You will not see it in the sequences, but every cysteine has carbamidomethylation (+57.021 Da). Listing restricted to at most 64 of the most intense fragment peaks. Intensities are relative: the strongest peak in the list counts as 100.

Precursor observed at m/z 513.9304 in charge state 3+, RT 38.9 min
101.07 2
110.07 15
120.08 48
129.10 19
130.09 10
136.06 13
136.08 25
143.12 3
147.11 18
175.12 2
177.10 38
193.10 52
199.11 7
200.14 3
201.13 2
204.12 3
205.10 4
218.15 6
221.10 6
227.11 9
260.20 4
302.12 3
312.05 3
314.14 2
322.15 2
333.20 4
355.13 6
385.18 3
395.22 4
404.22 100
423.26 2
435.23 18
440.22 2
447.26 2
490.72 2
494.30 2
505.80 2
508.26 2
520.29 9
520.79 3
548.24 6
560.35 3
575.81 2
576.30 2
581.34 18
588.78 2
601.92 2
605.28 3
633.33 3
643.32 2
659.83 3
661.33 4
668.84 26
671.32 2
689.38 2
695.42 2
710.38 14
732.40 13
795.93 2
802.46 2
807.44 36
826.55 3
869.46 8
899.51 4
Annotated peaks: [(147.11, "y1 +K"), (218.15, "y2 +A"), (447.26, "y4 +TQ"), (560.35, "y5 +L"), (732.40, "y7 +GD"), (869.46, "y8 +H"), (435.23, "y8++"), (575.81, "y11++ +E(-18.01)GI"), (205.10, "b2 +GF"), (671.32, "b7"), (490.72, "b10++ +HGD"), (129.10, "y1-H2O"), (130.09, "y1-NH3"), (200.14, "y2-H2O"), (201.13, "y2-NH3"), (659.83, "y13-NH3++"), (302.12, "b3-NH3"), (588.78, "b12-H2O++"), (177.10, "a2"), (508.26, "parent-NH3+++"), (101.07, "immonium Q"), (110.07, "immonium H"), (120.08, "immonium F")]
First choice: GFNAE(-18.01)GIHGDLTQAK
Certainty: 90%
Other contenders: none
Modified residues: dehydration on E5
Chemical formula: C67H102N20O22
Theoretical neutral mass: 1538.7478 Da
Bond coverage: 8 of 14
Protein's organism: Brochothrix thermosphacta
Precursor neutral mass: 1538.769 Da
Order not fixed by the main ion series: G1-F2, N3-A4, E5-I7, G9-D10, T12-Q13

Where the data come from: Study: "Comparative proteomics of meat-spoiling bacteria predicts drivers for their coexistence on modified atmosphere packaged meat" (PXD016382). Cleaved with trypsin. MS instrument: Q Exactive HF-X | fragmentation: HCD.